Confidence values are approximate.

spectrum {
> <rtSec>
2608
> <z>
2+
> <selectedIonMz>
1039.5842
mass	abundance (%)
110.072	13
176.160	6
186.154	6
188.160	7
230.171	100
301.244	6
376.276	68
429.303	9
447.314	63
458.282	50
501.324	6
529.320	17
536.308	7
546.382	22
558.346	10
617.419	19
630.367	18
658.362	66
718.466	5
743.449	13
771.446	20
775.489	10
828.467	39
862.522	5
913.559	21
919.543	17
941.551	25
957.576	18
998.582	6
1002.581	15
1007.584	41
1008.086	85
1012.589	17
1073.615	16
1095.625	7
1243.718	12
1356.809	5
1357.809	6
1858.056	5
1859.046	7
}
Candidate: [+229.1629]-K[+100.0160]AEIGIAM[+15.9949]GSGTAVAK[+229.1629] (strong)
Chemical formula: C84[13C]8H158N20[15N]2O29S | Bonds covered: 15 of 15 | Precursor neutral mass: 2077.154 Da
Ions assigned:
376.28	y1
447.31	y2
546.38	y3
617.42	y4
718.47	y5
775.49	y6
862.52	y7
919.54	y8
458.28	b1
529.32	b2
658.36	b3
771.45	b4
828.47	b5
941.55	b6
1012.59	b7
429.30	y2-18
1002.58	y9-64
1073.62	y10-64
1243.72	y12-64
1356.81	y13-64
1095.63	b8-64
501.32	a2
630.37	a3
743.45	a4
913.56	a6
1007.58	prec-64^2+
230.17	intact tag
1008.09	prec-64^2+ isotope
1357.81	y13-64 isotope

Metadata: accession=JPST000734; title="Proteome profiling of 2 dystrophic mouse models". Source species: Mus musculus. Peptides were generated by digestion with trypsin. The peptide ions were fragmented by HCD; the mass spectrometer was Q Exactive.